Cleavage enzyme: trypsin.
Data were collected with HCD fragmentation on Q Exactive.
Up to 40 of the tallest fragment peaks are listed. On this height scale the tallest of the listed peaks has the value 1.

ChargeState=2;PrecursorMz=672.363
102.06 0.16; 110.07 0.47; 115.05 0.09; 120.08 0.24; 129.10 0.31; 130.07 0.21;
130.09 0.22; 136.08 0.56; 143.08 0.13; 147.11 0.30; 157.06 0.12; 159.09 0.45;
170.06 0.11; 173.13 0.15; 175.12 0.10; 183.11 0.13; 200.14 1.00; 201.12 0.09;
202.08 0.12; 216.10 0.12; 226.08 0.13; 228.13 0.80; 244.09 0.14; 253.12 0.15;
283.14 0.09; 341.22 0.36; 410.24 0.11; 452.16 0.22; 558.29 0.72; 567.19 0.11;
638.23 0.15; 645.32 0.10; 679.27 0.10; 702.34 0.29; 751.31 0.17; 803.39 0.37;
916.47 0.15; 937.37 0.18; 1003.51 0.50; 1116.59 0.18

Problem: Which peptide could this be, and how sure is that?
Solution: NLISLTGSPGGAEK
Certainty: confident

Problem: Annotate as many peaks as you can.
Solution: y1 = 147.11, y6 = 558.29, y7 = 645.32, y8 = 702.34, y9 = 803.39, y10 = 916.47, y11 = 1003.51, y12 = 1116.59, b2 = 228.13, b3 = 341.22, y1-H2O = 129.10, y1-NH3 = 130.09, b4-H2O = 410.24, a2 = 200.14, int GG = 115.05, int IS-CO = 173.13, int IS-H2O = 183.11, int IS = 201.12, int PGGA = 283.14, immonium E = 102.06

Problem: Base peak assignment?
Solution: At m/z 200.14 the ion is a2, which denotes the first 2 residues (NL), charge 1+, minus CO.

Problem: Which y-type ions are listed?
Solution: y1, y6, y7, y8, y9, y10, y11 and y12.

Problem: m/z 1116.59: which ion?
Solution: The peak at m/z 1116.59 is the ion y12, which here means the last 12 residues (ISLTGSPGGAEK), charge 1+.

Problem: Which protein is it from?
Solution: Uncharacterized protein, isoform C (Dmel\CG15160, X2JAA3), residues 541 to 554; number of other genes with the same peptide: 1.